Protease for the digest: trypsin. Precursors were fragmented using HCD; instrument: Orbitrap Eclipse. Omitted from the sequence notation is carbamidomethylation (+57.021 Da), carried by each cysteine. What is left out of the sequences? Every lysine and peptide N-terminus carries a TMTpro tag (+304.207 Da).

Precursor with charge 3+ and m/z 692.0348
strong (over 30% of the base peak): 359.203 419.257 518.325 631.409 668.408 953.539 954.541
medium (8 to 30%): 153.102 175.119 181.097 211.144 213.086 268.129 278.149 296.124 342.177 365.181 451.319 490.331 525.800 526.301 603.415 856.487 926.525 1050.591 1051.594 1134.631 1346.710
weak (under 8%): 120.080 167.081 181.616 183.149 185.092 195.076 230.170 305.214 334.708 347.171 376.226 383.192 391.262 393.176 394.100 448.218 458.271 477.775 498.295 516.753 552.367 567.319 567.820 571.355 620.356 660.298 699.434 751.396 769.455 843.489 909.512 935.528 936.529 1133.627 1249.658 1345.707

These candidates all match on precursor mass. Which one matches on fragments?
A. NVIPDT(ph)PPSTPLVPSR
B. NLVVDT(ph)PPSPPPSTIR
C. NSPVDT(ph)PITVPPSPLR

A, sequence NVIPDT(ph)PPSTPLVPSR. How many b and y ions does each candidate match? 15 for A, 3 for B and 2 for C.

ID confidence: near certain, 99%
Fragment ions:
167.081 → int(PS-H2O)
175.119 → y1
183.149 → int(IP-CO)
185.092 → int(PS)
211.144 → int(IP)
213.086 → int(PD)
305.214 → tag ion
334.708 → y6 2+
342.177 → y3-NH3
359.203 → y3
376.226 → y7-H2O 2+
383.192 → int(PPST)
391.262 → a1
394.100 → int(PDT(ph))
419.257 → b1
458.271 → y4
490.331 → a2
518.325 → b2
525.800 → y10 2+
567.319 → y11-H3PO4 2+
567.820 → y11-H3PO4 2+ isotope
571.355 → y5
603.415 → a3
631.409 → b3
668.408 → y6
769.455 → y7
843.489 → b5
856.487 → y8
926.525 → b6-H3PO4
935.528 → y9-H2O
936.529 → y9-H2O isotope
953.539 → y9
954.541 → y9 isotope
1050.591 → y10
1133.627 → y11-H3PO4
1345.707 → y13-H3PO4